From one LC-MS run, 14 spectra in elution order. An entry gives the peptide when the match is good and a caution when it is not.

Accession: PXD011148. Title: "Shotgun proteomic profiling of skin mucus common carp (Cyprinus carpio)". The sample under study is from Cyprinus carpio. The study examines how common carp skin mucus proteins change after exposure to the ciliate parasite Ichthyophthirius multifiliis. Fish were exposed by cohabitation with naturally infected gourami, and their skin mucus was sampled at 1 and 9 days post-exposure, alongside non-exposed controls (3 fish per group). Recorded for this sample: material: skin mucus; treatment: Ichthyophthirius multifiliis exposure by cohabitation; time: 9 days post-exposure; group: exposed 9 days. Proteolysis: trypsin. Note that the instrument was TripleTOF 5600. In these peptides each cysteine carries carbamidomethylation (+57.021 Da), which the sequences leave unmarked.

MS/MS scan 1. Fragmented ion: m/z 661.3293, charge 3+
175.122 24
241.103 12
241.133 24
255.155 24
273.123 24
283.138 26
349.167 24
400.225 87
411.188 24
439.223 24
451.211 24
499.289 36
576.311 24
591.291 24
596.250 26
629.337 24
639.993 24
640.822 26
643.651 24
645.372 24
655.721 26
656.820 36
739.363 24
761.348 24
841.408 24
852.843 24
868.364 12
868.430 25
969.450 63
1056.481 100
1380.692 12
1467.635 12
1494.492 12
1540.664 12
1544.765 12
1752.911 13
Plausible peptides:
* DGKVVKNNASTEYDLSNK (very likely)
Calculated mass: 1980.9752 Da
Matched intensity: 39%
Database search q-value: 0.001
Order not fixed by the main ion series: D1-K3, K6-A9, T11-E12, Y13-D14, L15-K18
Assignments:
ion	m/z
b3-H2O	283.138
b4	400.225
b5	499.289
y6	739.363
b14(2+)	761.348
y15(2+)	841.408
y8	969.450
y9	1056.481

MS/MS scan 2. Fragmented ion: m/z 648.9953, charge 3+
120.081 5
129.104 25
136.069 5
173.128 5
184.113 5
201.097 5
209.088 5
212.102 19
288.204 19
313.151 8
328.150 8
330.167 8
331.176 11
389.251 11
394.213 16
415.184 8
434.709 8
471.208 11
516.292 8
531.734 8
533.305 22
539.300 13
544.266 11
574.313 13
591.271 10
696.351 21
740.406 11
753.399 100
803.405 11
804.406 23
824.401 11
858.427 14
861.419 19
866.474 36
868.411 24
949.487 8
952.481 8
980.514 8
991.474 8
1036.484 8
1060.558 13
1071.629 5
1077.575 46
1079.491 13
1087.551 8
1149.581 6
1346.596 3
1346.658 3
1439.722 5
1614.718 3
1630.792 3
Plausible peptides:
* FKGQM[+15.9949]LM[+15.9949]PNIGYGSNKK (very likely)
Calculated mass: 1943.9597 Da
Matched intensity: 54%
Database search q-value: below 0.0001
Order not fixed by the main ion series: F1-M7, G11-Y12, G13-S14, N15-K17
Assignments:
ion	m/z
imm(F)	120.081
y1-H2O	129.104
int(PN)	212.102
y3	389.251
b7(2+)	434.709
b9-NH3(2+)	531.734
y5	533.305
b5-NH3	591.271
y7	753.399
b7-CH4SO	804.406
y8	866.474
b7	868.411
y9	980.514
y10-NH3	1060.558
y10	1077.575
b9	1079.491

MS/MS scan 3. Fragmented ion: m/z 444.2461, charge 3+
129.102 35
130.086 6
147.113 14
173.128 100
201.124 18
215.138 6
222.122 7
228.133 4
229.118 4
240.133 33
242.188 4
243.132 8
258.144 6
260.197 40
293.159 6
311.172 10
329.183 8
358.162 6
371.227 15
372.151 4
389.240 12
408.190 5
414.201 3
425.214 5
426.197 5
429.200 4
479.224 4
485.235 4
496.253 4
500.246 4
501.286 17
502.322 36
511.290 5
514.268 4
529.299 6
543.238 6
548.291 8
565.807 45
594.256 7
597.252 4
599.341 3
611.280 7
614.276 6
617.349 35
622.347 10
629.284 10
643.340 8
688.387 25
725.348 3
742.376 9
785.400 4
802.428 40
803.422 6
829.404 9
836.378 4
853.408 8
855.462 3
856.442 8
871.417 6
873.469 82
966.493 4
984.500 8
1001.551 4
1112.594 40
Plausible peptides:
* SLEKANADLELK (near certain)
Calculated mass: 1329.7140 Da
Matched intensity: 83%
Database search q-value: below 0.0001
Order not fixed by the main ion series: none
Assignments:
ion	m/z
y1-H2O	129.102
y1-NH3	130.086
y1	147.113
a2	173.128
b2	201.124
int(LE-CO)	215.138
int(DL)	229.118
int(EK-H2O)	240.133
y2-H2O	242.188
int(LE)	243.132
int(EK)	258.144
y2	260.197
int(EKA-H2O)	311.172
int(EKA)	329.183
int(DLE)	358.162
y3-H2O	371.227
int(ANAD)	372.151
y3	389.240
int(NADL)	414.201
int(ADLE)	429.200
y9(2+)	501.286
y4	502.322
b5-H2O	511.290
b5	529.299
y10(2+)	565.807
y5-H2O	599.341
y5	617.349
y11(2+)	622.347
b6	643.340
y6	688.387
y7-NH3	785.400
y7	802.428
b8	829.404
y8-H2O	855.462
y8-NH3	856.442
y8	873.469
y9	1001.551
y10-H2O	1112.594

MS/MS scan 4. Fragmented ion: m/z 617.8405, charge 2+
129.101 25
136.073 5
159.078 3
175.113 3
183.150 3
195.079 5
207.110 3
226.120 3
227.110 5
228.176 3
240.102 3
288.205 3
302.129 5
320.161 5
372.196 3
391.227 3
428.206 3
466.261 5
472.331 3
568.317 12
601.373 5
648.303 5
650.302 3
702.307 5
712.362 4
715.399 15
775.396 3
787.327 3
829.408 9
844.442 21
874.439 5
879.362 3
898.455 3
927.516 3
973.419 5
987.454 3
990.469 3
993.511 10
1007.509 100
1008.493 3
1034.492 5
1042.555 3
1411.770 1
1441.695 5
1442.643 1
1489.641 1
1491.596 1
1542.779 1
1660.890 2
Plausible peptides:
* VKYENELAIR (near certain)
Calculated mass: 1233.6717 Da
Matched intensity: 51%
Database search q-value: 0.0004
Order not fixed by the main ion series: L7-A8, I9-R10
Assignments:
ion	m/z
imm(Y)	136.073
y2	288.205
b3	391.227
y4	472.331
y9(2+)	568.317
y5	601.373
y6	715.399
y7	844.442
y8	1007.509
b9-H2O	1042.555

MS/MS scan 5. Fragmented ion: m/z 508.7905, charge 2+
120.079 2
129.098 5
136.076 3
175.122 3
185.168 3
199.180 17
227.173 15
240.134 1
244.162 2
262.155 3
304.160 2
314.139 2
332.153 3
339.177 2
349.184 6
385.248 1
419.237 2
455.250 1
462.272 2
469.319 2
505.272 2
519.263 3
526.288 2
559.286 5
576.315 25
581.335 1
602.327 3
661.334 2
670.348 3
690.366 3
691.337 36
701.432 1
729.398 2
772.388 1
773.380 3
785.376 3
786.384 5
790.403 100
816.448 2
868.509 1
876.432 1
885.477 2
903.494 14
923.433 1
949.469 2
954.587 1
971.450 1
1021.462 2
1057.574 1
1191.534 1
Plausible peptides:
* IIVDNLSSR (near certain)
Calculated mass: 1015.5662 Da
Matched intensity: 76%
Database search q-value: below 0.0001
Order not fixed by the main ion series: none
Assignments:
ion	m/z
y1	175.122
a2	199.180
b2	227.173
y2	262.155
y3-NH3	332.153
y3	349.184
y4	462.272
y5-NH3	559.286
y5	576.315
y6	691.337
y7-H2O	772.388
y7-NH3	773.380
y7	790.403
y8-H2O	885.477
y8	903.494

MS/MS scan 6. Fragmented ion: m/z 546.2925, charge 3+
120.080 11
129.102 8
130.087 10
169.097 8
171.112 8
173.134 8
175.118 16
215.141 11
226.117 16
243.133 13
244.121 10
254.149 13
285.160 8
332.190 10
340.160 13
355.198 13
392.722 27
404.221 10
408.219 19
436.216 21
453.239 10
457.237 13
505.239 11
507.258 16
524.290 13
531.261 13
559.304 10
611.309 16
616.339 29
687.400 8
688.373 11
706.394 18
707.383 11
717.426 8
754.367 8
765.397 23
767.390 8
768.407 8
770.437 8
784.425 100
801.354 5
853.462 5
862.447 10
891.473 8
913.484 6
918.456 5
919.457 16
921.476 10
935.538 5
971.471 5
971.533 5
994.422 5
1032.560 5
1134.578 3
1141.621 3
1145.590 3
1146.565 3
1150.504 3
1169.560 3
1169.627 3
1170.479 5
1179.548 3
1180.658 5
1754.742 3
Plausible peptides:
* VTAQGPGLEPAGNIANK (very likely)
Calculated mass: 1635.8580 Da
Matched intensity: 38%
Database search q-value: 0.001
Order not fixed by the main ion series: V1-G5, P6-G7, L8-E9, P10-A11, G12-I14, A15-K17
Assignments:
ion	m/z
y1-H2O	129.102
y1-NH3	130.087
int(PAG)	226.117
b3-H2O	254.149
y3	332.190
int(QGPG)	340.160
y8(2+)	392.722
int(PAGNI)	453.239
b5	457.237
b7	611.309
y6	616.339
y8-NH3	767.390
y8	784.425

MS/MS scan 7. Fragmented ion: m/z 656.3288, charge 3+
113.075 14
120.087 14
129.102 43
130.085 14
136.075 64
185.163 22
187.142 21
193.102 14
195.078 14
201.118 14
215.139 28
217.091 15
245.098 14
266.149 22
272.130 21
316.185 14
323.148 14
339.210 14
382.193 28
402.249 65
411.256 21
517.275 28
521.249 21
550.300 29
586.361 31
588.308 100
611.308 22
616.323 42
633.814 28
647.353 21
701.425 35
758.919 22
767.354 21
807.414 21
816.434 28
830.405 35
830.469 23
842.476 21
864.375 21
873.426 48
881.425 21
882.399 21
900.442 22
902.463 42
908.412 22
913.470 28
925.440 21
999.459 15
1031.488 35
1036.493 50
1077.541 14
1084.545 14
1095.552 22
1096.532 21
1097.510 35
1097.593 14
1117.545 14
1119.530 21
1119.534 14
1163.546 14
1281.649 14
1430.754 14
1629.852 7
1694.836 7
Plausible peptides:
* YGDDLRSTKTEIADLNR (near certain)
Calculated mass: 1965.9756 Da
Matched intensity: 31%
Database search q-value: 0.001
Order not fixed by the main ion series: G2-D3, L5-T8, T10-E11, L15-R17
Assignments:
ion	m/z
imm(Y)	136.075
y3	402.249
y4	517.275
y5	588.308
b11(2+)	633.814
y13(2+)	758.919
y14(2+)	816.434
y16(2+)	902.463
b8	908.412
y8-H2O	913.470
b9	1036.493
b10-H2O	1119.534

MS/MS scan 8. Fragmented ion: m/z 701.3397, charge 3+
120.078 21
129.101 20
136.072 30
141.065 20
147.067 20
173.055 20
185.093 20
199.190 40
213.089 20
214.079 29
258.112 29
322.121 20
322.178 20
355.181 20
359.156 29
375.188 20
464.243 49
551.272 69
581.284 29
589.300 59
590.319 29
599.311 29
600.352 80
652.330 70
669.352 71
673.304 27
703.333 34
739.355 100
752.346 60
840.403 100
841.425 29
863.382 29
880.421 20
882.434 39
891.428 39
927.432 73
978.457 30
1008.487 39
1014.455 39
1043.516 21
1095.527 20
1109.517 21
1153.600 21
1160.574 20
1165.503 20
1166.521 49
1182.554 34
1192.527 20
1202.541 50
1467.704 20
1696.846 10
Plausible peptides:
* LLDGEATSLSTSSTSTSSTTR (very likely)
Calculated mass: 2101.0023 Da
Matched intensity: 40%
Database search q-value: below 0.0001
Order not fixed by the main ion series: L1-A6, T7-L9, S10-T11, S18-R21
Assignments:
ion	m/z
int(GEAT)	359.156
y4	464.243
y5	551.272
b6-H2O	581.284
b6	599.311
y6	652.330
y7	739.355
y15(2+)	752.346
y8	840.403
b9-H2O	882.434
y9	927.432
y10	1014.455
y12	1202.541

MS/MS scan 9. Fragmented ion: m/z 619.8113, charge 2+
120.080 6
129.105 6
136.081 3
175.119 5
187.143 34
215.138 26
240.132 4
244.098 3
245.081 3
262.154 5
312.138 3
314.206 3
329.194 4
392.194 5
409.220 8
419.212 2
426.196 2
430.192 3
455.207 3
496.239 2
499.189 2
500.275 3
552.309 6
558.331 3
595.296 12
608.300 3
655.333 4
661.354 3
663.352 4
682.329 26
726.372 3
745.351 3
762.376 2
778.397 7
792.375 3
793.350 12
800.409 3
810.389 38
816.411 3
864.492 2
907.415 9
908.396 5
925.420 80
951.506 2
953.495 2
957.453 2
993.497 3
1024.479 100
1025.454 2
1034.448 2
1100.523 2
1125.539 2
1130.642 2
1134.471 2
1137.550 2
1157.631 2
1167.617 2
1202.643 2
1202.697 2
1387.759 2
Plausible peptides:
* TLVDQSWFSR (near certain)
Calculated mass: 1237.6091 Da
Matched intensity: 77%
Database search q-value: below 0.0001
Order not fixed by the main ion series: none
Assignments:
ion	m/z
imm(F)	120.080
y1	175.119
a2	187.143
b2	215.138
y2	262.154
b3	314.206
y3-NH3	392.194
y3	409.220
int(VDQS)	430.192
y4	595.296
y5	682.329
y6-H2O	792.375
y6-NH3	793.350
y6	810.389
y7-H2O	907.415
y7-NH3	908.396
y7	925.420
y8	1024.479
y9	1137.550

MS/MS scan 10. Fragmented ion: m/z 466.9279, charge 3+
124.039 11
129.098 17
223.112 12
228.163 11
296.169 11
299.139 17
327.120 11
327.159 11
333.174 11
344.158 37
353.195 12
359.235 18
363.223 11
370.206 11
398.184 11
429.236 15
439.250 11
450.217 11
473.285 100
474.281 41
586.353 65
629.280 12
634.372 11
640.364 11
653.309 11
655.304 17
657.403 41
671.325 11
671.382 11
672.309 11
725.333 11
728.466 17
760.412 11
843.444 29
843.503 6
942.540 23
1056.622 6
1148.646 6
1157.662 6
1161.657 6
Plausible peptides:
* SGQAIVDAALNALR (very likely)
Calculated mass: 1397.7627 Da
Matched intensity: 35%
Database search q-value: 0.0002
Order not fixed by the main ion series: S1-A4, V6-D7, A9-L10, A12-R14
Assignments:
ion	m/z
b4	344.158
y3	359.235
int(GQAI)	370.206
y4	473.285
y6	657.403
b7	671.325
b8-NH3	725.333
y9	942.540

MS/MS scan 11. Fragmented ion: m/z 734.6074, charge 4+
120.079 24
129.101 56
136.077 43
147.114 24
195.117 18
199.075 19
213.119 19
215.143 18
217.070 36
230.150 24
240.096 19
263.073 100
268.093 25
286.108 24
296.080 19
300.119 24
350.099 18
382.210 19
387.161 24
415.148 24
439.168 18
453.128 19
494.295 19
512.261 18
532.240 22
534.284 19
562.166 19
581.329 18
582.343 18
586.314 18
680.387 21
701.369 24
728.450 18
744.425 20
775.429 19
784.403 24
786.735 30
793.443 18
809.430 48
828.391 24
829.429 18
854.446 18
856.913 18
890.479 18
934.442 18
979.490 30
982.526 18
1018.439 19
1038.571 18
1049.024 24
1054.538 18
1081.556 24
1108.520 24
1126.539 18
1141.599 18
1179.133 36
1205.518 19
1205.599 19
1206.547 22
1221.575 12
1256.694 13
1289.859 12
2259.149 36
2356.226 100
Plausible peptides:
* M[+15.9949]DSTEPPYSQARFEEITKEVSAYIK (very likely)
Calculated mass: 2934.3957 Da
Matched intensity: 36%
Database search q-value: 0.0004
Order not fixed by the main ion series: M1-D2, T4-E5, Y8-I16, T17-K18, A22-I24
Assignments:
ion	m/z
imm(F)	120.079
y1-H2O	129.101
imm(Y)	136.077
y1	147.114
b2	263.073
b3	350.099
y4	494.295
y5	581.329
y6	680.387
y7	809.430
y9	1038.571
y18(2+)	1081.556
b21(2+)	1221.575
y19	2259.149
y20	2356.226

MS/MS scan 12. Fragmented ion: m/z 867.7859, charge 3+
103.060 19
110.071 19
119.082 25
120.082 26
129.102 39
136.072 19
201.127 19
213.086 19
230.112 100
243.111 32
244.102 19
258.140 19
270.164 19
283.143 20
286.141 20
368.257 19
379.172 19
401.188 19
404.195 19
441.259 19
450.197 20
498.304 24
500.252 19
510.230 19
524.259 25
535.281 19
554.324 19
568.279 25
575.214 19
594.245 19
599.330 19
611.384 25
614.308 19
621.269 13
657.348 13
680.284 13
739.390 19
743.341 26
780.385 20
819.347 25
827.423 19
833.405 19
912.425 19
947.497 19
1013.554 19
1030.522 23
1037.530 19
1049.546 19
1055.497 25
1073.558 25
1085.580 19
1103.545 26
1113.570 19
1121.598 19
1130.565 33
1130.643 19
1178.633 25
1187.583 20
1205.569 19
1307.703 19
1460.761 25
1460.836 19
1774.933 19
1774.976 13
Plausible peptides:
* TQLNQEINSLKQTFESEIHITK (toss-up)
Assignments:
ion	m/z
imm(H)	110.071
imm(F)	120.082
y1-H2O	129.102
b2-NH3	213.086
b2	230.112
y4	498.304
b5-NH3	568.279
y5	611.384
b7	827.423
y10-NH3	1187.583
y12	1460.761
y15	1774.933

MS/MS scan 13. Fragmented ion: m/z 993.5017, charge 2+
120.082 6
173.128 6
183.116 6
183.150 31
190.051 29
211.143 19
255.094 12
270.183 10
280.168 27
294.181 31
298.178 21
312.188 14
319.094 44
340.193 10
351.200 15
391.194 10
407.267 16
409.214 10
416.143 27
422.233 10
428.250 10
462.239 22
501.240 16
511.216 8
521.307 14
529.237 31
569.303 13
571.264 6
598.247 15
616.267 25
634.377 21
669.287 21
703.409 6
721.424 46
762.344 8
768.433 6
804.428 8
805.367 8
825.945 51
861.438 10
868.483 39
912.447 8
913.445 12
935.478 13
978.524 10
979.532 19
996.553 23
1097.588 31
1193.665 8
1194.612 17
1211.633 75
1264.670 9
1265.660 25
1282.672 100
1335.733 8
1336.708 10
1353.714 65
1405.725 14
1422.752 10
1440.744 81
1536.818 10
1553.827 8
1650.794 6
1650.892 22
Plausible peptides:
* M[+15.9949]ERLSAANTQFSLNLFK (very likely)
Calculated mass: 1985.0040 Da
Matched intensity: 55%
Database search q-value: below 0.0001
Order not fixed by the main ion series: M1-R3, S12-L13, F16-K17
Assignments:
ion	m/z
imm(F)	120.082
y2	294.181
y3	407.267
int(SLNL)	428.250
y4	521.307
b4-NH3	529.237
b5-CH4SO	569.303
b5-NH3	616.267
y6-H2O	703.409
y6	721.424
y7	868.483
y8-H2O	978.524
y8-NH3	979.532
y8	996.553
y9	1097.588
y10-NH3	1194.612
y10	1211.633
y11-H2O	1264.670
y11-NH3	1265.660
y11	1282.672
y12-NH3	1336.708
y12	1353.714
y13-H2O	1422.752
y13	1440.744
y14-NH3	1536.818
y14	1553.827

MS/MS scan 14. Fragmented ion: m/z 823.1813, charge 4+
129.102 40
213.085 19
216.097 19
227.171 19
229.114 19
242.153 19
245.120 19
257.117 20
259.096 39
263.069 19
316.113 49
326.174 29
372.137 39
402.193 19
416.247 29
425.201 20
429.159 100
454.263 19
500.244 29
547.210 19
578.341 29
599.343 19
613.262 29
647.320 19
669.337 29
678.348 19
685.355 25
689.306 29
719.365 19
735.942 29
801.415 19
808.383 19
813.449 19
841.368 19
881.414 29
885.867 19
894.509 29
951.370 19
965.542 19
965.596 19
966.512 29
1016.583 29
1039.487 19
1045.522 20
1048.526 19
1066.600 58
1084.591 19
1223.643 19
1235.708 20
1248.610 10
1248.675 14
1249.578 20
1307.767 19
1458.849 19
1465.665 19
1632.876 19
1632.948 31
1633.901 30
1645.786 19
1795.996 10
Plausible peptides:
* [+42.0106]-AEEGIAAGGVM[+15.9949]DVNTALPEVLKTALIHDGLAR (very likely)
Calculated mass: 3288.7024 Da
Matched intensity: 25%
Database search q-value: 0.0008
Order not fixed by the main ion series: A1-E3, I5-V13, N14-L17, P18-V20, L21-K22, L25-R32
Assignments:
ion	m/z
int(EEG)	316.113
b3	372.137
b4	429.159
y8	894.509
y9	965.542
y19(2+)	1016.583
y10	1066.600
y12	1307.767
y15	1632.948